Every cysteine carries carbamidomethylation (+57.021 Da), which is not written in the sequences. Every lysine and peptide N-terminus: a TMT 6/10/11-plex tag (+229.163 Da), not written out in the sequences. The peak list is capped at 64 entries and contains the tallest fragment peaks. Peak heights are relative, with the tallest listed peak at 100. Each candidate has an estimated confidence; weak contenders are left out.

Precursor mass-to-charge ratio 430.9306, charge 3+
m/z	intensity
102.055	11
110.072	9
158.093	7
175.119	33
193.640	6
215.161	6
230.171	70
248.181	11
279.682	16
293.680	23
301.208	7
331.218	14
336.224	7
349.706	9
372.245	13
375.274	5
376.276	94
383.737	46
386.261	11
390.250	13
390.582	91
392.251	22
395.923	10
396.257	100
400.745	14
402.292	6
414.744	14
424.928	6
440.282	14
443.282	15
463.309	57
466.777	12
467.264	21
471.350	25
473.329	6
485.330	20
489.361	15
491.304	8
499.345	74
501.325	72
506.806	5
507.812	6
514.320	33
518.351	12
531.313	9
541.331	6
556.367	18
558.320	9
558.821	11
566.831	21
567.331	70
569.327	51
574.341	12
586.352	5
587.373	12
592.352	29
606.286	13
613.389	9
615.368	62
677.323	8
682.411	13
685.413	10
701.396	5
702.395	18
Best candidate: RAELESK (0.70)
Peak assignments: 376.276 y1; 463.309 y2; 592.352 y3; 193.640 b1++; 586.352 b3; 293.680 b3++; 414.744 b5++; 574.341 y3-H2O; 440.282 b2-NH3; 569.327 b3-NH3; 682.411 b4-NH3; 424.928 precursor-H2O+++; 102.055 imm. E; 230.171 intact tag
Likely co-fragmented peptide: AAAAVAGSASER (3+, m/z 430.57): 175.119 y1; 372.245 b2; 443.282 b3; 514.320 b4; 606.286 y6; 613.389 b5; 677.323 y7

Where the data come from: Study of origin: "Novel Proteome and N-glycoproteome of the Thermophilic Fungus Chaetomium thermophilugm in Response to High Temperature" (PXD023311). The origin of the sample is Thermochaetoides thermophila. Experimental condition: strain: CGMCC 3.17990; material: mycelium; medium: CCM medium; time: 3 days growth; temperature: 30, 50 and 55 °C mixed in one TMT set; fraction: 15. The protein sample was treated with trypsin for digestion. The fragmentation method was HCD, and the measurements were made on Q Exactive Plus.